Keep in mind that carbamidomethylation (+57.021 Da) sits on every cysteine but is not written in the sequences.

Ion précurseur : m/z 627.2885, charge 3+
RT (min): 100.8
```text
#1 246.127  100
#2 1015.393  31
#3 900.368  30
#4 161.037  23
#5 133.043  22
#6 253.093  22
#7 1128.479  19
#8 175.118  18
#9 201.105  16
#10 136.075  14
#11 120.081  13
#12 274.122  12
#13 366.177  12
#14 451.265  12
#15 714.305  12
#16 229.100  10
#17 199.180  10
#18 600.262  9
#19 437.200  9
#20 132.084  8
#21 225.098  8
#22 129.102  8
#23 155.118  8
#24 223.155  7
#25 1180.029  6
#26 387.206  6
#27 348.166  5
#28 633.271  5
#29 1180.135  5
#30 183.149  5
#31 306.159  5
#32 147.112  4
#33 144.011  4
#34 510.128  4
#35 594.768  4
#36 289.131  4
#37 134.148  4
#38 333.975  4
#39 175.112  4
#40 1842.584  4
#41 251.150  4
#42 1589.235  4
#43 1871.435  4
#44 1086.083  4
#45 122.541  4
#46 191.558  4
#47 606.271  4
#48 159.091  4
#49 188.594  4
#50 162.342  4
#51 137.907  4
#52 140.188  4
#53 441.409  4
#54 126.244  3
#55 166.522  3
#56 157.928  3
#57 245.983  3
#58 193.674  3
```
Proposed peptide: CILLDHLDGENYMMR (0.99)
Molecular formula: C79H126N22O25S3
Share of listed intensity explained: 61%
Bond coverage: 11 of 14
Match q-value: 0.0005
Protein: Condensin complex subunit 1 (NCAPD2, Q15021)
Location: 320-334
Protein's organism: Homo sapiens
Measured neutral mass: 1878.844 Da
Cleavage: one end was not made by the enzyme
Order taken from the database: C1-I2, L4-D5, G9-E10
Fragment assignments:
a1 133.043
imm. Y 136.075
y1 175.118
int(HL-CO) 223.155
int(DH-CO) 225.098
a2 246.127
int(HL) 251.150
int(DH) 253.093
b2 274.122
y2-NH3 289.131
y2 306.159
int(LDH) 366.177
b3 387.206
y3 437.200
y4 600.262
y10^2 633.271
y5 714.305
y7 900.368
y8 1015.393
y9 1128.479

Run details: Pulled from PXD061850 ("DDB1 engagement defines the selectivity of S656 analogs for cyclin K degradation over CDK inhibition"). Biological source: Homo sapiens. OCI-AML5 cells treated with DMSO or 8 µM S656 for 5 h, lysed in Triton X-100 buffer, trypsin digested; Q Exactive HF with FAIMS stepping six compensation voltages, m/z 540-661 window; PEAKS X Pro and DEP analysis. Proteolytic enzyme: trypsin. Instrument and fragmentation method: Q Exactive HF, HCD.